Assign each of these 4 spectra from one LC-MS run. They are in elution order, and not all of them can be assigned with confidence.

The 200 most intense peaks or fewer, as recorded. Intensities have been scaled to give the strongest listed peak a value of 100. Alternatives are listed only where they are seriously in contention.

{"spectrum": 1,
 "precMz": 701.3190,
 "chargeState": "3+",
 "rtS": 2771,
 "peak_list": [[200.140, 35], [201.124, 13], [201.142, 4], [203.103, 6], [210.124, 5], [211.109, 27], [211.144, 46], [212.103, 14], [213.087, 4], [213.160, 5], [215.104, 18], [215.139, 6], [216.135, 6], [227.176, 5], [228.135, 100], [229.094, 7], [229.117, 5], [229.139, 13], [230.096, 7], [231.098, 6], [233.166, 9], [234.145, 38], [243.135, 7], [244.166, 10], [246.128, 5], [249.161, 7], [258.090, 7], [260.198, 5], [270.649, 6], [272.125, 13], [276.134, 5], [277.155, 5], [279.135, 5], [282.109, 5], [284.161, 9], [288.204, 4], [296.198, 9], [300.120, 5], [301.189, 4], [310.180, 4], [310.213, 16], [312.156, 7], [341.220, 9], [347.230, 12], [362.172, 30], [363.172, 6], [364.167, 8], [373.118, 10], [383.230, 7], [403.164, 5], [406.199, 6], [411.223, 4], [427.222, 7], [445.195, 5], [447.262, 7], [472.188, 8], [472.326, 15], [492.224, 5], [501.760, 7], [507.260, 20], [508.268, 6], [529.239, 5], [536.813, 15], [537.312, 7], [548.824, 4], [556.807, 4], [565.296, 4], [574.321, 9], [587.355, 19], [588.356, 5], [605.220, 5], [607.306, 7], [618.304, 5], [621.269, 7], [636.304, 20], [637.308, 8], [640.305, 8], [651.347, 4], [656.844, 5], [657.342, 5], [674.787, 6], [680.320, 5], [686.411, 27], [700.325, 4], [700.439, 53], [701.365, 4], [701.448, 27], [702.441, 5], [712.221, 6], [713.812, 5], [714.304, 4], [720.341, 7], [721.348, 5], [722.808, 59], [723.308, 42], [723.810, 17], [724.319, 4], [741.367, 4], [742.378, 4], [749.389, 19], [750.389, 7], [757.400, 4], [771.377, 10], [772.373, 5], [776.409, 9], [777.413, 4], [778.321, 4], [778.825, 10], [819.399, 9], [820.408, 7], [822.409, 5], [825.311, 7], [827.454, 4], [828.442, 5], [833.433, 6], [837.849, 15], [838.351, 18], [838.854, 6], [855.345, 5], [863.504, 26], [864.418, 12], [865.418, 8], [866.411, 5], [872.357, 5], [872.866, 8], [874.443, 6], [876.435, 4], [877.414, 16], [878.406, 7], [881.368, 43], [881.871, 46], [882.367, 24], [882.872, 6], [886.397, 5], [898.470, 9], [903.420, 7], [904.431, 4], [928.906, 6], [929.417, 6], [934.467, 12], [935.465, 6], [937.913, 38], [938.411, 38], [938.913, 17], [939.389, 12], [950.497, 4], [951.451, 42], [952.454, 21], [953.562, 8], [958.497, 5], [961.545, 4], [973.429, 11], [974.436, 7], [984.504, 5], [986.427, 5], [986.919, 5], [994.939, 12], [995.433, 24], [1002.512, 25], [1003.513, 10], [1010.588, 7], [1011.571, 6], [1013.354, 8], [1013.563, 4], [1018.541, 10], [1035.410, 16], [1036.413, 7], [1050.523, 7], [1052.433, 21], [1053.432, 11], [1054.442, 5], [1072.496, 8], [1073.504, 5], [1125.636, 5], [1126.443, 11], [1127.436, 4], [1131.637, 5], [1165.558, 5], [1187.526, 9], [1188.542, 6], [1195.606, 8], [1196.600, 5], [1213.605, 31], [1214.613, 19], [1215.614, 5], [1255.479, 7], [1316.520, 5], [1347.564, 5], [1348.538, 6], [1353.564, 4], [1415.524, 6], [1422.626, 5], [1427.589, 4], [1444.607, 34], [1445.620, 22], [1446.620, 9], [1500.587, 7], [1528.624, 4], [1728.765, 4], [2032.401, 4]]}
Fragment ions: 234.145: y(2), 347.230: y(3), 507.260: y(4), 636.304: y(5), 749.389: y(6), 864.418: y(7), 951.451: y(8), 1050.523: y(9), 1187.526: y(10), 1347.564: y(11), 1444.607: y(12), 722.808: y(12)(2+), 837.849: y(14)(2+), 881.368: y(15)(2+), 937.913: y(16)(2+), 994.939: y(17)(2+), 228.135: b(2), 341.220: b(3), 1052.433: b(9), 1353.564: b(12), 216.135: y(2)-H2O, 1427.589: y(12)-NH3, 713.812: y(12)-H2O(2+), 714.304: y(12)-NH3(2+), 778.321: y(13)-H2O(2+), 778.825: y(13)-NH3(2+), 872.357: y(15)-H2O(2+), 872.866: y(15)-NH3(2+), 928.906: y(16)-H2O(2+), 986.427: y(17)-NH3(2+), 210.124: b(2)-H2O, 211.109: b(2)-NH3, 411.223: b(4)-NH3, 1035.410: b(9)-NH3, 200.140: a(2), 201.124: internal LS, 203.103: internal TE-CO, 213.087: internal TE-H2O, 215.139: internal IE-CO, 229.117: internal DI, 230.096: internal PC(cam)-CO, 231.098: internal TE, 243.135: internal IE, 258.090: internal PC(cam), 403.164: internal IEC(cam), 445.195: internal SDIE, 201.142: a(2) M+1, 229.139: b(2) M+1, 508.268: y(4) M+1, 637.308: y(5) M+1, 723.308: y(12)(2+) M+1, 723.810: y(12)(2+) M+2, 750.389: y(6) M+1, 838.351: y(14)(2+) M+1, 838.854: y(14)(2+) M+2, 865.418: y(7) M+1, 881.871: y(15)(2+) M+1, 882.367: y(15)(2+) M+2, 882.872: y(15)(2+) M+3, 938.411: y(16)(2+) M+1, 938.913: y(16)(2+) M+2, 952.454: y(8) M+1, 995.433: y(17)(2+) M+1, 1036.413: b(9)-NH3 M+1, 1053.432: b(9) M+1, 1054.442: b(9) M+2, 1445.620: y(12) M+1, 1446.620: y(12) M+2
Interpretation: LNLSTEPC(cam)DVSDIEC(cam)ISK and a sodium ion in place of a proton (+21.982 Da), position not fixed by the fragments
Probability correct: 90%
Runners-up: none found

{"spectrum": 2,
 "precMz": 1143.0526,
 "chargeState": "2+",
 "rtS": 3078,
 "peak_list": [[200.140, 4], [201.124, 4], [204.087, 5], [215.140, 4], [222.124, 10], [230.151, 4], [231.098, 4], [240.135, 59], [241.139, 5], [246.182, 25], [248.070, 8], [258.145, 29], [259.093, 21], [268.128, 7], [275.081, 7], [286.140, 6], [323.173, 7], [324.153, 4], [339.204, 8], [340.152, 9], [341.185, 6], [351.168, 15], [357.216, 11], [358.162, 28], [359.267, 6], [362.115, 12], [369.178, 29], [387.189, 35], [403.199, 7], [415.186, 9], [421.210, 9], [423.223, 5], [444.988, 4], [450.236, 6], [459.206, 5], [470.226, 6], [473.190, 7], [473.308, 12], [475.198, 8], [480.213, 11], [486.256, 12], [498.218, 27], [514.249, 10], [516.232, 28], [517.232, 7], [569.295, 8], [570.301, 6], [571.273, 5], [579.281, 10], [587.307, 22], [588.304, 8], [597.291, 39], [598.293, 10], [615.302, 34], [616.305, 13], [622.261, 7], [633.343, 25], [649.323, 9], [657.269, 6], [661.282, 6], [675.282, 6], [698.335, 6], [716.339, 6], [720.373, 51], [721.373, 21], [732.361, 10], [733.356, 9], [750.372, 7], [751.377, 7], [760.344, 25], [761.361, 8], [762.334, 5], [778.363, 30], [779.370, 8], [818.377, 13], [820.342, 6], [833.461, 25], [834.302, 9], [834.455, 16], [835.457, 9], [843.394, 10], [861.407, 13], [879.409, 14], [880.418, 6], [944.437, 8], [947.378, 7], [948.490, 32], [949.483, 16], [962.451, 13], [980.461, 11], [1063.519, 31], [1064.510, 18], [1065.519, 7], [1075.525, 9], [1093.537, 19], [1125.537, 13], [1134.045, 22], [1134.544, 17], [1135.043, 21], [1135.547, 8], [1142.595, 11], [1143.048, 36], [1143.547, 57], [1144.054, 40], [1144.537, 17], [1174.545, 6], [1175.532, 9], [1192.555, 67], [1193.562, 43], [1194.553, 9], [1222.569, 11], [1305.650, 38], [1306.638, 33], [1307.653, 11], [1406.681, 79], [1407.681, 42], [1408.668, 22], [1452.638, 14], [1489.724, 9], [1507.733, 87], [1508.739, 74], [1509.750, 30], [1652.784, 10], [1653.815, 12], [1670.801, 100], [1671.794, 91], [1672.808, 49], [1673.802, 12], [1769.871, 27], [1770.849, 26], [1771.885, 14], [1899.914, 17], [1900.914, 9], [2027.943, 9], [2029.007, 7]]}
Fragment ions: 246.182: y(2), 359.267: y(3), 473.308: y(4), 633.343: y(5), 720.373: y(6), 833.461: y(7), 948.490: y(8), 1063.519: y(9), 1192.555: y(10), 1305.650: y(11), 1406.681: y(12), 1507.733: y(13), 1670.801: y(14), 1769.871: y(15), 2027.943: y(17), 258.145: b(2), 387.189: b(3), 516.232: b(4), 615.302: b(5), 778.363: b(6), 879.409: b(7), 980.461: b(8), 1093.537: b(9), 1222.569: b(10), 1452.638: b(12), 1652.784: b(14), 1174.545: y(10)-H2O, 1175.532: y(10)-NH3, 1489.724: y(13)-H2O, 240.135: b(2)-H2O, 369.178: b(3)-H2O, 498.218: b(4)-H2O, 597.291: b(5)-H2O, 760.344: b(6)-H2O, 861.407: b(7)-H2O, 962.451: b(8)-H2O, 1075.525: b(9)-H2O, 818.377: b(14)-NH3(2+), 230.151: a(2), 587.307: a(5), 750.372: a(6), 1134.045: precursor-H2O(2+), 1143.048: precursor(2+), 201.124: internal IS, 215.140: internal TI, 231.098: internal EE-CO, 248.070: internal SC(cam), 259.093: internal EE, 275.081: internal C(cam)N, 340.152: internal EEV-H2O, 358.162: internal EEV, 362.115: internal SC(cam)N, 459.206: internal TIED, 473.190: internal IEDD, 475.198: internal ISC(cam)N, 486.256: internal KEEV, 241.139: b(2)-H2O M+1, 517.232: b(4) M+1, 598.293: b(5)-H2O M+1, 616.305: b(5) M+1, 721.373: y(6) M+1, 779.370: b(6) M+1, 880.418: b(7) M+1, 1134.544: precursor-H2O(2+) M+1, 1135.043: precursor-H2O(2+) M+2, 1135.547: precursor-H2O(2+) M+3, 1143.547: precursor(2+) M+1, 1144.054: precursor(2+) M+2, 1193.562: y(10) M+1, 1407.681: y(12) M+1, 1508.739: y(13) M+1, 1509.750: y(13) M+2, 1671.794: y(14) M+1, 1672.808: y(14) M+2, 1673.802: y(14) M+3
Interpretation: EKEEVYTTIEDDISC(cam)NIVK
Probability correct: 75%
Runners-up: something else (25%)

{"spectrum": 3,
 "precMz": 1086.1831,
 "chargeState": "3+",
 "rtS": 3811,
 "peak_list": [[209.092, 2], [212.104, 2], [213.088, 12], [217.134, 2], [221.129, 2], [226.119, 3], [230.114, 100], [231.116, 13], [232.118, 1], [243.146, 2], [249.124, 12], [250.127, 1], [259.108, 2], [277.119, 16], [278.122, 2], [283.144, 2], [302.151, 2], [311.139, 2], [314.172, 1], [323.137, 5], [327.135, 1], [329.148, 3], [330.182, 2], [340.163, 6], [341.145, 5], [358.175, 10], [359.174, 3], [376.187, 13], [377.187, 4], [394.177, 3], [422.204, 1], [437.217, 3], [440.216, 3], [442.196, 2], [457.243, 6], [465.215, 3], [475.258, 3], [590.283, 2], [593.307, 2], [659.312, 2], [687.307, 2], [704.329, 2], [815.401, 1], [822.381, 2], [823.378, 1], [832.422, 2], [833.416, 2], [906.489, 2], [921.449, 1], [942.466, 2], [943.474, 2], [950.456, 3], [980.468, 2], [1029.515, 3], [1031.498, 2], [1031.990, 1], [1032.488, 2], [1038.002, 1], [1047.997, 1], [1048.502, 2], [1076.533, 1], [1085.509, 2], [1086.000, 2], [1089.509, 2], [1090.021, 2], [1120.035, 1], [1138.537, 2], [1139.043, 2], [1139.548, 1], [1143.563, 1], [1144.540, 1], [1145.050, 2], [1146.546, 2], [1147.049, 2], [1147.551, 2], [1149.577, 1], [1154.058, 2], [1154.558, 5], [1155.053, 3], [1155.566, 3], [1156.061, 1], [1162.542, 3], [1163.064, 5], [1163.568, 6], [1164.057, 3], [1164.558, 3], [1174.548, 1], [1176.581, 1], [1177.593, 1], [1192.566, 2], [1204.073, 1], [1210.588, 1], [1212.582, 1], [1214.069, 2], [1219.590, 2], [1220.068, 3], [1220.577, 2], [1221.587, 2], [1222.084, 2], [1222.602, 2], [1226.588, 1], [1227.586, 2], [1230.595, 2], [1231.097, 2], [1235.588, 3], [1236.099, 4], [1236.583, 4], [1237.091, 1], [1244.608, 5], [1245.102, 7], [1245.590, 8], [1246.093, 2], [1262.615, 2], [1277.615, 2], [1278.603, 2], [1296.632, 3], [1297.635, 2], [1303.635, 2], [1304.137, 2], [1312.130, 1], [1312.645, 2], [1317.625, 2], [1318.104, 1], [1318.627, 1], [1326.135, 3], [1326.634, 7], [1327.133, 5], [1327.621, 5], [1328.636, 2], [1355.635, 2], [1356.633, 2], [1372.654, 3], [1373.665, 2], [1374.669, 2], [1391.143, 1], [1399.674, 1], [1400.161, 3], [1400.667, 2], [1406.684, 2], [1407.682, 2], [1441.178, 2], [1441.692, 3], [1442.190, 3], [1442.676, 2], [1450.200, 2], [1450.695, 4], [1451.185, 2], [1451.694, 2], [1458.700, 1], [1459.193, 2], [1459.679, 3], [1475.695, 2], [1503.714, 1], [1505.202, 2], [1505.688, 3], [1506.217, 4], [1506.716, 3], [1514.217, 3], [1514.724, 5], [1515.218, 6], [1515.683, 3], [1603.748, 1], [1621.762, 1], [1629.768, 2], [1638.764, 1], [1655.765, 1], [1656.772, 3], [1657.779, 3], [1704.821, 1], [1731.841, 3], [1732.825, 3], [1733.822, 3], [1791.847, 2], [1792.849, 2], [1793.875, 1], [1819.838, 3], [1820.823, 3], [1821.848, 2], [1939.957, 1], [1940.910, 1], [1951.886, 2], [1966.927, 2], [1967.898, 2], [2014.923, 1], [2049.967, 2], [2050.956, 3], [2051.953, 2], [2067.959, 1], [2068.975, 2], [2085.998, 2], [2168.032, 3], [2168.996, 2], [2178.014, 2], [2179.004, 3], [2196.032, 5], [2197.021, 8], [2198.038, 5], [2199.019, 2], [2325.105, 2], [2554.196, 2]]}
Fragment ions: 230.114: y(2), 358.175: y(3), 1441.178: y(24)(2+), 277.119: b(2), 376.187: b(3), 475.258: b(4), 590.283: b(5), 704.329: b(6), 832.422: b(7), 1076.533: b(9), 1296.632: b(11), 1655.765: b(14), 2325.105: b(20), 1163.064: b(20)(2+), 1244.608: b(21)(2+), 1326.135: b(22)(2+), 1399.674: b(23)(2+), 1450.200: b(24)(2+), 1514.217: b(25)(2+), 212.104: y(2)-H2O, 213.088: y(2)-NH3, 340.163: y(3)-H2O, 341.145: y(3)-NH3, 442.196: y(4)-NH3, 1204.073: y(20)-H2O(2+), 259.108: b(2)-H2O, 457.243: b(4)-H2O, 687.307: b(6)-NH3, 815.401: b(7)-NH3, 1638.764: b(14)-NH3, 1793.875: b(15)-H2O, 1154.058: b(20)-H2O(2+), 1154.558: b(20)-NH3(2+), 1235.588: b(21)-H2O(2+), 1317.625: b(22)-NH3(2+), 1391.143: b(23)-NH3(2+), 1505.202: b(25)-H2O(2+), 249.124: a(2), 226.119: internal QP, 243.146: internal NK, 283.144: internal YF-CO, 302.151: internal PFG, 311.139: internal YF, 314.172: internal VVD, 327.135: internal YY, 329.148: internal VDN, 465.215: internal PFGY, 231.116: y(2) M+1, 232.118: y(2) M+2, 250.127: a(2) M+1, 278.122: b(2) M+1, 377.187: b(3) M+1, 1155.053: b(20)-NH3(2+) M+1, 1163.568: b(20)(2+) M+1, 1236.099: b(21)-H2O(2+) M+1, 1245.102: b(21)(2+) M+1, 1297.635: b(11) M+1, 1326.634: b(22)(2+) M+1, 1327.133: b(22)(2+) M+2, 1441.692: y(24)(2+) M+1, 1442.190: y(24)(2+) M+2, 1450.695: b(24)(2+) M+1, 1451.185: b(24)(2+) M+2, 1451.694: b(24)(2+) M+3, 1514.724: b(25)(2+) M+1, 1515.218: b(25)(2+) M+2
Interpretation: EFVVDNKPFGYPFDRPVTESYYFTQPN
Probability correct: 90%
Runners-up: none found
Precursor mass error: +2.6 ppm
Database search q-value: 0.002
Source protein: Arylphorin-like (LOC113516215, A0ABM3N0F0)

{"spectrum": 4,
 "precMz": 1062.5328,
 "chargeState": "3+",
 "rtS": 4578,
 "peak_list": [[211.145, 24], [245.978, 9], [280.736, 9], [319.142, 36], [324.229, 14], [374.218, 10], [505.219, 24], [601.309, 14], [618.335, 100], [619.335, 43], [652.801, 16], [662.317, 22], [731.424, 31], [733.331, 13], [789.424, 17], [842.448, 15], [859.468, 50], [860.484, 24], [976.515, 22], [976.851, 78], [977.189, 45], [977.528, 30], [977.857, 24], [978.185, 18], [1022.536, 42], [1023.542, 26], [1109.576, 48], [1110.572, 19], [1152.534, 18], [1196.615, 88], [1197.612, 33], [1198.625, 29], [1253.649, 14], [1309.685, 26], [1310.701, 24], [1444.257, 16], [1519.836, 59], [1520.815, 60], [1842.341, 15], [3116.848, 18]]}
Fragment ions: 374.218: y(3), 618.335: y(5), 731.424: y(6), 859.468: y(7), 1022.536: y(8), 1109.576: y(9), 1196.615: y(10), 1309.685: y(11), 1519.836: y(13), 319.142: b(2), 505.219: b(3), 733.331: b(5), 1152.534: b(8), 601.309: y(5)-NH3, 842.448: y(7)-NH3, 662.317: b(10)-NH3(2+), 211.145: internal PL, 324.229: internal PLL, 619.335: y(5) M+1, 1023.542: y(8) M+1, 1110.572: y(9) M+1, 1197.612: y(10) M+1, 1198.625: y(10) M+2
Interpretation: (cam)-FNWLDKYQTSYYPLLSSYQLPFAQR
Probability correct: 70%
Runners-up: something else (30%)

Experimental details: Sample origin: Galleria mellonella. Saliva diluted in Tris-Cl/NaCl/DTT/glycerol buffer; tryptic peptides separated on Easy-nLC 1000 with PepMap C18 (15 cm), 60 min gradient; Q Exactive HF, data-dependent top-15 HCD, positive mode; Sequest/Proteome Discoverer search. The sample: material: saliva; time: larva; medium: beeswax. Proteins were cut into peptides with trypsin. Data acquired on Q Exactive HF.